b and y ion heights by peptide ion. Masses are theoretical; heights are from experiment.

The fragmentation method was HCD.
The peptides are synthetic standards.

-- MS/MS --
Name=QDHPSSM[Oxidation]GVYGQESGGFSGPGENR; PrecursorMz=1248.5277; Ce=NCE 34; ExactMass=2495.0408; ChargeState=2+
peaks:
175.12 (31.7) (y1)
289.16 (68.9) (y2)
381.15 (100.0) (b3)
572.28 (40.3) (y5)
629.30 (58.4) (y6)
716.33 (47.4) (y7)
920.42 (30.7) (y9)
977.44 (23.4) (y10)
1058.46 (24.1) (y21(2+))
1064.48 (66.7) (y11)
1193.52 (38.0) (y12)
1378.60 (89.5) (y14)
1541.66 (82.5) (y15)
1697.75 (54.1) (y17)

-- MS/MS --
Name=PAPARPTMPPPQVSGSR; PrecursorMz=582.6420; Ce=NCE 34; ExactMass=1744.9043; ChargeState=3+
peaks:
169.10 (19.5) (b2)
175.12 (7.5) (y1)
247.15 (1.1) (b5(2+))
262.15 (1.1) (y2)
266.15 (1.0) (b3)
295.67 (0.7) (b6(2+))
319.17 (1.5) (y3)
337.19 (1.0) (b4)
365.70 (7.2) (y7(2+))
406.20 (6.8) (y4)
411.72 (6.3) (b8(2+))
414.22 (19.6) (y8(2+))
460.24 (6.8) (b9(2+))
462.75 (13.4) (y9(2+))
493.29 (1.6) (b5)
505.27 (8.2) (y5)
508.77 (2.0) (b10(2+))
633.33 (7.0) (y6)
691.39 (1.5) (b7)
705.37 (0.9) (y13(2+))
730.38 (43.0) (y7)
740.89 (1.9) (y14(2+))
789.41 (100.0) (y15(2+))
822.43 (25.2) (b8)
824.93 (22.4) (y16(2+))
827.44 (25.4) (y8)
919.48 (2.3) (b9)
924.49 (12.3) (y9)
1016.53 (0.7) (b10)
1055.53 (0.7) (y10)
1253.63 (8.7) (y12)

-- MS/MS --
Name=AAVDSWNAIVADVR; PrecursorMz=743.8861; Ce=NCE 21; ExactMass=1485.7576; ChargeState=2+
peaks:
143.08 (11.1) (b2)
175.12 (11.1) (y1)
242.15 (24.4) (b3)
274.19 (42.2) (y2)
357.18 (26.7) (b4)
389.21 (31.1) (y3)
444.21 (26.7) (b5)
460.25 (73.3) (y4)
559.32 (100.0) (y5)
623.31 (6.7) (y11(2+))
630.29 (24.4) (b6)
672.40 (71.1) (y6)
672.85 (46.7) (y12(2+))
708.37 (4.4) (y13(2+))
743.44 (75.5) (y7)
815.37 (28.9) (b8)
857.48 (93.3) (y8)
928.45 (33.3) (b9)
1027.52 (28.9) (b10)
1043.56 (46.7) (y9)
1098.56 (11.1) (b11)
1130.60 (37.8) (y10)
1213.58 (11.1) (b12)
1245.62 (53.3) (y11)
1312.65 (2.2) (b13)
1344.69 (4.4) (y12)

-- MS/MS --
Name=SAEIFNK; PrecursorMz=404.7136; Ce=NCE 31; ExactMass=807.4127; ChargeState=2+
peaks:
147.11 (27.9) (y1)
159.08 (70.6) (b2)
261.16 (58.8) (y2)
288.12 (20.6) (b3)
408.22 (100.0) (y3)
521.31 (42.6) (y4)
650.35 (63.2) (y5)
721.39 (13.2) (y6)

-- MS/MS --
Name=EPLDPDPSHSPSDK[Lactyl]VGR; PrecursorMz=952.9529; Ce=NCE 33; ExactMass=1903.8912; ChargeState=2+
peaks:
175.12 (43.3) (y1)
232.14 (16.3) (y2)
531.32 (31.9) (y4)
619.81 (86.5) (y11(2+))
725.85 (91.4) (y13(2+))
830.44 (69.2) (y7)
917.47 (73.7) (y8)
1054.53 (19.5) (y9)
1141.56 (14.5) (y10)
1238.61 (100.0) (y11)
1450.69 (33.3) (y13)

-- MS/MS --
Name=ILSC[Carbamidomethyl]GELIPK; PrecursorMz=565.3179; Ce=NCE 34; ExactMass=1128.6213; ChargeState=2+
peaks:
147.11 (16.1) (y1)
227.18 (44.6) (b2)
244.17 (100.0) (y2)
314.21 (6.8) (b3)
357.25 (12.7) (y3)
408.72 (5.2) (y7(2+))
452.23 (4.1) (y8(2+))
470.33 (7.2) (y4)
599.38 (2.2) (y5)
656.40 (21.3) (y6)
660.30 (34.7) (b6)
773.39 (7.6) (b7)
816.43 (15.6) (y7)
886.47 (2.5) (b8)
903.46 (88.2) (y8)
1016.54 (19.2) (y9)

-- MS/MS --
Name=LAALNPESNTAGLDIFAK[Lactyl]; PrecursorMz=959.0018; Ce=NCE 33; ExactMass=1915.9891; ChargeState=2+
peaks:
185.13 (72.4) (b2)
256.17 (100.0) (b3)
369.25 (8.6) (b4)
483.29 (11.4) (b5)
717.86 (24.9) (y13(2+))
1337.66 (11.1) (y12)
1434.71 (90.4) (y13)
1548.75 (17.8) (y14)

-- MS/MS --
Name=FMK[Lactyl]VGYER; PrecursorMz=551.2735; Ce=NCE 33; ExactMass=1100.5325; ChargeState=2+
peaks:
175.12 (37.0) (y1)
279.12 (5.2) (b2)
304.16 (3.4) (y2)
312.16 (2.2) (y5(2+))
412.22 (5.9) (y6(2+))
467.22 (4.5) (y3)
477.74 (4.3) (y7(2+))
479.23 (27.6) (b3)
524.25 (72.6) (y4)
578.30 (1.4) (b4)
623.31 (88.0) (y5)
823.43 (100.0) (y6)
954.47 (24.8) (y7)